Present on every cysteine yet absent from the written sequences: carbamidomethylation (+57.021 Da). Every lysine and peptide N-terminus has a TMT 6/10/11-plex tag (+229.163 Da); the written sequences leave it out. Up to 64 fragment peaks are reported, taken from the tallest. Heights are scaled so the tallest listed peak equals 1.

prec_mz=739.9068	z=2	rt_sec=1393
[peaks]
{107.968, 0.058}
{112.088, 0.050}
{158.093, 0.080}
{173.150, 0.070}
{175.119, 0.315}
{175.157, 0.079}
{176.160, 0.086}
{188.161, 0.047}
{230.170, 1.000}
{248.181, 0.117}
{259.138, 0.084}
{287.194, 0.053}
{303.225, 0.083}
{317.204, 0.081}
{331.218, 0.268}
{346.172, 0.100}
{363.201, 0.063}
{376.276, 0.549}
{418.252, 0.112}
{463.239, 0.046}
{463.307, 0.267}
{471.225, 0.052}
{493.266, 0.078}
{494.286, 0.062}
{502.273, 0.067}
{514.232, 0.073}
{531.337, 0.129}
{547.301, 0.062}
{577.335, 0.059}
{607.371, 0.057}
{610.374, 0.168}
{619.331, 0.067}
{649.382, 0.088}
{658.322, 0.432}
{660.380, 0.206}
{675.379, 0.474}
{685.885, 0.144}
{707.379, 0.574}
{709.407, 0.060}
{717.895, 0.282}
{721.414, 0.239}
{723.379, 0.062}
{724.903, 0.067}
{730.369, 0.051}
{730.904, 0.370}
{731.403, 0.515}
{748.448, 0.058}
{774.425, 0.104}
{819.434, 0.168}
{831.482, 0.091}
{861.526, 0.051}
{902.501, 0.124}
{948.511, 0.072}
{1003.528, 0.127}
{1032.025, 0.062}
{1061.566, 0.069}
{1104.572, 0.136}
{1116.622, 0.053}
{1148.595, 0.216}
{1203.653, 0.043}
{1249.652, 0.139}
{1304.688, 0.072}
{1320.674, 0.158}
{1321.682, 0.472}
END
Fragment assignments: imm(R-NH3) = 112.088, y1-NH3 = 158.093, y1 = 175.119, cleaved tag = 230.170, y2-NH3 = 259.138, a1 = 303.225, b1 = 331.218, y3-NH3 = 346.172, y3 = 363.201, b2 = 418.252, b3 = 531.337, y5 = 577.335, b4 = 660.380, precursor-H2O++ = 730.904, precursor-NH3++ = 731.403, b5 = 774.425, y7 = 819.434, b6 = 902.501, b7 = 1003.528, y9 = 1061.566, b8 = 1116.622, y10 = 1148.595, b9 = 1203.653, b10 = 1304.688
Leading candidate: TSLENQTLSTR (confidence 0.99)
Mods: only the fixed ones; Formula: C58[13C]4H108N17[15N]O23; Theoretical neutral mass: 1477.7939 Da; Mass error: +3.5 ppm; Intensity explained: 43%; Bond coverage: 10 of 10; Precursor neutral mass: 1477.799 Da; Residues the ladder does not order: none

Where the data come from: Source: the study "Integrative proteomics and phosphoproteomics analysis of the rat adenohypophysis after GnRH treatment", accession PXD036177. Species: Rattus norvegicus. Experimental condition: material: adenohypophysis; multiplexed conditions: negative control and GnRH (gonadorelin) treated. For digestion, trypsin was used. How were the spectra acquired? On Q Exactive HF, using HCD.